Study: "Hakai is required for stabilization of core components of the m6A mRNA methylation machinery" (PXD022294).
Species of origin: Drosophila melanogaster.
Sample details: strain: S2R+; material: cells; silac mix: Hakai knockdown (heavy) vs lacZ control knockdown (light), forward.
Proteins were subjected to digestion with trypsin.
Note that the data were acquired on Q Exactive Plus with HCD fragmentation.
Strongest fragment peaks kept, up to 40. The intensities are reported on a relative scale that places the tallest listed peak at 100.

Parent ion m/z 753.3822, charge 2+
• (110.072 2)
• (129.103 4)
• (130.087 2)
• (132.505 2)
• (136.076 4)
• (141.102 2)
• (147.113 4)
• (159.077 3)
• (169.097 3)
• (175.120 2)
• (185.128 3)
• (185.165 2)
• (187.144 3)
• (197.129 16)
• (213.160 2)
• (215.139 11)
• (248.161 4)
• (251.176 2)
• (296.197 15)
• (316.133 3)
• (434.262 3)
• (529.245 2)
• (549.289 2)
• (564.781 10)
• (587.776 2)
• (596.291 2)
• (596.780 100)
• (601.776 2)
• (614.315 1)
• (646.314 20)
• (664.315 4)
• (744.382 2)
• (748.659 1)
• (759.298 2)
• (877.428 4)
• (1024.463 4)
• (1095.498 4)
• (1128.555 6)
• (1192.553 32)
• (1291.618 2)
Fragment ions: y1 at 147.113, y2 at 248.161, y4 at 434.262, y5 at 549.289, y6 at 664.315, y8 at 877.428, y9 at 1024.463, y10 at 1095.498, y11 at 1192.553, y11^2 at 596.780, y12 at 1291.618, y12^2 at 646.314, b2 at 215.139, y1-H2O at 129.103, y1-NH3 at 130.087, y11-CH4SO at 1128.555, y11-CH4SO^2 at 564.781, y11-H2O^2 at 587.776, y12-CH4SO^2 at 614.315, b2-H2O at 197.129, b3-H2O at 296.197, a2 at 187.144, precursor-H2O^2 at 744.382, PA-CO internal at 141.102, PA internal at 169.097, PAM[+15.9949] internal at 316.133, PAM[+15.9949]NV internal at 529.245
Peptide call: LTVPAM[+15.9949]NVN[+0.9840]DSVTK
Assignment confidence: 95%
Could also be: n/a
Modified residues: oxidation on M6 and deamidation on N9
Molecular formula: C63H108N16O24S
Calculated mass: 1504.7443 Da
Intensity explained: 90%
Cleavages seen: 10 of 13
From protein: Adenosylhomocysteinase-like 1 (AhcyL1, Q9VZX9)
Protein positions: 262-275